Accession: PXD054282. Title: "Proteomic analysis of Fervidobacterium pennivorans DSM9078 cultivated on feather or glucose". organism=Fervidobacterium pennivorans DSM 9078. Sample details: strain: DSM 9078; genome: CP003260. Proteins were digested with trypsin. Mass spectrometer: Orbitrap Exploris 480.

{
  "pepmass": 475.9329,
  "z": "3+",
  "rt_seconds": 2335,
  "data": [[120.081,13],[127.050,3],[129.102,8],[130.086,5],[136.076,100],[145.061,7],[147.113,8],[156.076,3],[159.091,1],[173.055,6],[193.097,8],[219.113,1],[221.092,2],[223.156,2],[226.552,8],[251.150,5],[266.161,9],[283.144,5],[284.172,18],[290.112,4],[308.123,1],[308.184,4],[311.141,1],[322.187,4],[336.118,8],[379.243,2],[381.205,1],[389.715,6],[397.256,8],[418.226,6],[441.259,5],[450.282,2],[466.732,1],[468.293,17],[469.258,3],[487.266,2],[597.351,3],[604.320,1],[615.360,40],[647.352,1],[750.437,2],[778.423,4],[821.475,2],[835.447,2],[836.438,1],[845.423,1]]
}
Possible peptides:
1) KHLLEGTWNSLK	fairly high
PTMs: none
Theoretical neutral mass: 1424.7776 Da
Precursor error: -0.5 ppm
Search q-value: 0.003
Taxon: Fervidobacterium pennivorans
Residues the ladder does not order: K1-H2, L4-T7, W8-L11
Assigned peaks: 266.161 b2, 147.113 y1, 129.102 y1-H2O, 130.086 y1-NH3, 379.243 b3, 159.091 Imm-W, 647.352 y5
Likely also present: DGYFALHK/2 at m/z 475.74, with 173.055 b2, 284.172 y2, 336.118 b3, 397.256 y3, 468.293 y4, 615.360 y5, 778.423 y6, 835.447 y7